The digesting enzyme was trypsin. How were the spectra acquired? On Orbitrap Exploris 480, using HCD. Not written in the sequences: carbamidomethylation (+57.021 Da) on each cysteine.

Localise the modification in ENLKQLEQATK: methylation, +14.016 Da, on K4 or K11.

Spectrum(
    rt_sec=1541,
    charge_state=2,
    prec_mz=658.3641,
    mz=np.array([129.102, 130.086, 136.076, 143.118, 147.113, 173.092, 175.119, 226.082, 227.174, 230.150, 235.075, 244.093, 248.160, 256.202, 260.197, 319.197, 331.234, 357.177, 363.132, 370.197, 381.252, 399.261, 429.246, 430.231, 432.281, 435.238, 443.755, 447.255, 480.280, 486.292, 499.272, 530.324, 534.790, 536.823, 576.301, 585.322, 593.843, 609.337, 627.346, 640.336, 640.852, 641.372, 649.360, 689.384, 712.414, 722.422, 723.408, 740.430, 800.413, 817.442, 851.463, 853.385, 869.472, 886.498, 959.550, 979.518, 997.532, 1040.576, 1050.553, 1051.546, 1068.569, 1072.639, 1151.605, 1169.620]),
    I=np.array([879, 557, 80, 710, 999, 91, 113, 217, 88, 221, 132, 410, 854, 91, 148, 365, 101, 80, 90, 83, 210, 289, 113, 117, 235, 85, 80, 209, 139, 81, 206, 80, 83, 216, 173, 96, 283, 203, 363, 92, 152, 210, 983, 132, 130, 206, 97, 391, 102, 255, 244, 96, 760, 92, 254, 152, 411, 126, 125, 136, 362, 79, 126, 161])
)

Compatible with y1 at 147.113, y2 at 248.160 and b7 at 869.472: K4. Not compatible: K11. It is on K4, making the peptide ENLK[+14.0157]QLEQATK.

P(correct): 90%
Fragment annotation: y1-H2O at 129.102, y1-NH3 at 130.086, y1 at 147.113, int AT at 173.092, b2-H2O at 226.082, y2-H2O at 230.150, b2 at 244.093, y2 at 248.160, int LK[+14.0157] at 256.202, y3 at 319.197, b3 at 357.177, y4-H2O at 429.246, y4-NH3 at 430.231, b7 2+ at 435.238, y4 at 447.255, y8 2+ at 480.280, b8 2+ at 499.272, b9 2+ at 534.790, y9 2+ at 536.823, y5 at 576.301, y10 2+ at 593.843, b5-H2O at 609.337, b5 at 627.346, p-H2O 2+ at 649.360, y6 at 689.384, b6-H2O at 722.422, b6-NH3 at 723.408, b6 at 740.430, y7-NH3 at 800.413, y7 at 817.442, b7-H2O at 851.463, b7 at 869.472, y8 at 959.550, b8-H2O at 979.518, b8 at 997.532, a9 at 1040.576, b9-H2O at 1050.553, b9-NH3 at 1051.546, b9 at 1068.569, y9 at 1072.639, b10-H2O at 1151.605, b10 at 1169.620